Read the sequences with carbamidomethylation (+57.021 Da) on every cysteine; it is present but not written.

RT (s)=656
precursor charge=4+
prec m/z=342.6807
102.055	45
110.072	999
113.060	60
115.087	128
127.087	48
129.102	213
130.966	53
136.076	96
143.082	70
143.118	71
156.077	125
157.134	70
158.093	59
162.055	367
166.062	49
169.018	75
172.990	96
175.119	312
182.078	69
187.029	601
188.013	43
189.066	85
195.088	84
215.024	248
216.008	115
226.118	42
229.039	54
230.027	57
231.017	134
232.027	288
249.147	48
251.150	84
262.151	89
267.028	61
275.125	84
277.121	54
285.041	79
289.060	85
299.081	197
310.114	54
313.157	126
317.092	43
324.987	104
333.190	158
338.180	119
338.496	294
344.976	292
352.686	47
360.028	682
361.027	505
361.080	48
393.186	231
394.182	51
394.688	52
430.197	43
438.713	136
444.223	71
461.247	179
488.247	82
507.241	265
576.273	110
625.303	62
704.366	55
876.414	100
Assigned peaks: 175.119 is y1 | 262.151 is y2 | 333.190 is y3 | 461.247 is y4 | 576.273 is y5 | 704.366 is y6 | 352.686 is y6²⁺ | 876.414 is y8 | 438.713 is y8²⁺ | 507.241 is y9²⁺ | 338.496 is y9³⁺ | 158.093 is y1-NH3 | 444.223 is y4-NH3 | 430.197 is y8-NH3²⁺ | 143.118 is a2 | 338.180 is precursor-H2O⁴⁺ | 310.114 is int. HGD | 110.072 is immonium H
Peptide: VAALHGDKDQASR (confidence 0.99)
Formula: C56H94N20O20
Calculated mass: 1366.6953 Da
Precursor error: -1.2 ppm
Bonds covered: 8 of 12
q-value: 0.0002
Observed mass: 1366.694 Da

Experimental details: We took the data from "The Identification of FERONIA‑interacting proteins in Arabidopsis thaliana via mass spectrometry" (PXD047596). Taxon: Arabidopsis thaliana. Digest: trypsin. Fragmentation was carried out by HCD, with Q Exactive HF-X as the instrument.